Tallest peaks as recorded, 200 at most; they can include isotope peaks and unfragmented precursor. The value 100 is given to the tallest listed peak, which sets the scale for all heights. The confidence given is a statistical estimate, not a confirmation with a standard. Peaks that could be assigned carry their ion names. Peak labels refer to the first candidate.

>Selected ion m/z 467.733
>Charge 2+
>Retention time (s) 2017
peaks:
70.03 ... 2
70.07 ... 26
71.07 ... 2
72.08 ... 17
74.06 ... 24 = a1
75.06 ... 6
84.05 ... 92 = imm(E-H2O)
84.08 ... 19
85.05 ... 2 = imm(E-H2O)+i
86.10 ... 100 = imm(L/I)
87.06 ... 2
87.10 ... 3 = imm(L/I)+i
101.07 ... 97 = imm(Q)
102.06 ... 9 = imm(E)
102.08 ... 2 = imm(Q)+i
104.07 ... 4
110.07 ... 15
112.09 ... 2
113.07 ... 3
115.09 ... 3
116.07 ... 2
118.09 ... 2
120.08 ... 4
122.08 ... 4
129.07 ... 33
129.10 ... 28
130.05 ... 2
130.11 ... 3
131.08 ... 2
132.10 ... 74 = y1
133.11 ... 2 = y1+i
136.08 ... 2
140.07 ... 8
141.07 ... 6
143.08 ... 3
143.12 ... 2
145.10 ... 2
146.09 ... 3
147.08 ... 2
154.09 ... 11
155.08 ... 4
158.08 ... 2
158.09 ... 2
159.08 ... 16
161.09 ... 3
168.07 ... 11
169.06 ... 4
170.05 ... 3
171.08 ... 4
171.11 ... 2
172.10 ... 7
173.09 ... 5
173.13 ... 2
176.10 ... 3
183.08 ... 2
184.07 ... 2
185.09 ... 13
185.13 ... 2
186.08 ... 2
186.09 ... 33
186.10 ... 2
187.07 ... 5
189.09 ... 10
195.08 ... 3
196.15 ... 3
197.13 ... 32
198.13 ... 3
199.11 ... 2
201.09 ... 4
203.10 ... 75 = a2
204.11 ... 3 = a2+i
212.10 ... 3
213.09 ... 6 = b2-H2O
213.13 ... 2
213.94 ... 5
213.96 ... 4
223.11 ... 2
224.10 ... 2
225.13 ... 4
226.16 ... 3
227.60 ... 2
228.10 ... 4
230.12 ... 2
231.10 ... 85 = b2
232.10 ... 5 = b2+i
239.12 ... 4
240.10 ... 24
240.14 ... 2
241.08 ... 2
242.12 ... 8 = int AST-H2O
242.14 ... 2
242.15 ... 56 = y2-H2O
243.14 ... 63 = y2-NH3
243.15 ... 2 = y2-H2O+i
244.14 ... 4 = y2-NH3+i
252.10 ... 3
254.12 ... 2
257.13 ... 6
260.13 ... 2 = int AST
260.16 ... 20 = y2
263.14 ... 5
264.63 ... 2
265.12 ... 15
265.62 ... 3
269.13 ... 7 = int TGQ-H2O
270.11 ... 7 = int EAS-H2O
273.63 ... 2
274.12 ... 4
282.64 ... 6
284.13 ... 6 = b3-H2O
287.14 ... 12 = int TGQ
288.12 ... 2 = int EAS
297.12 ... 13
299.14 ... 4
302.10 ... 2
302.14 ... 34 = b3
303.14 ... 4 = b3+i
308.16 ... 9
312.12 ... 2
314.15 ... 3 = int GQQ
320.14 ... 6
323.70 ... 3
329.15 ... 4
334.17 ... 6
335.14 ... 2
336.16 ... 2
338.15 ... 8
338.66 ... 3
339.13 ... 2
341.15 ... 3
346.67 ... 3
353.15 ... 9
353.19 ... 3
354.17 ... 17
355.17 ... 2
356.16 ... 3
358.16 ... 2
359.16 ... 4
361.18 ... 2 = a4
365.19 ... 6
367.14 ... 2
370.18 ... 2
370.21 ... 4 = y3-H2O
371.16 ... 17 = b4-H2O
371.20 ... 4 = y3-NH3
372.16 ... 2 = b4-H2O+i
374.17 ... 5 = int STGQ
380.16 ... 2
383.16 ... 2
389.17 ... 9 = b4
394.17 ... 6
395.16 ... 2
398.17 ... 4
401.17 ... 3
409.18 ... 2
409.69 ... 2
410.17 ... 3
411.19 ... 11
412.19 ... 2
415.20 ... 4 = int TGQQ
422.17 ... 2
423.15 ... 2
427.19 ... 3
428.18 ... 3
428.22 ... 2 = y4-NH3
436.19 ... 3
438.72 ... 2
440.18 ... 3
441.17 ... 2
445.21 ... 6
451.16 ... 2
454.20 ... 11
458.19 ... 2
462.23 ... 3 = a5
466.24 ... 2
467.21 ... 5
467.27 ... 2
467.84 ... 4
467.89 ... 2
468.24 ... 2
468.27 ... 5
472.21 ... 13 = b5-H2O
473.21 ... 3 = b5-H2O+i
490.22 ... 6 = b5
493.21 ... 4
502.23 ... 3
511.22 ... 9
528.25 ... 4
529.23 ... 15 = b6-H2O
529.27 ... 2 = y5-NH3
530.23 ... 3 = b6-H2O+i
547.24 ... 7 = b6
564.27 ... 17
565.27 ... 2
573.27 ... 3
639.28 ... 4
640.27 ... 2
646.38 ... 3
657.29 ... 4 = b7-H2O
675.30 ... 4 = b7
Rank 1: TEASTGQQL
Estimated confidence: almost certain, 99%
Modified residues: none
Formula: C37H63N11O17
Monoisotopic mass: 933.4403 Da
Protein: Mini-chromosome maintenance complex-binding protein (MCMBP, Q9BTE3)
Residues: 208-216
Species: Homo sapiens
Precursor neutral mass: 933.451 Da
Order taken from the database: T1-E2

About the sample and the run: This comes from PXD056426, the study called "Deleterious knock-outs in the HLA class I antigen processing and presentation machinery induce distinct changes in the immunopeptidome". The sample is from Homo sapiens. Sample conditions: strain: HAP1; material: cultured cells; extract: HLA class I immunopeptides (W6/32 immunoprecipitation). No digest: the peptides were measured without adding a protease. Instrument: Q Exactive HF (fragmentation by HCD).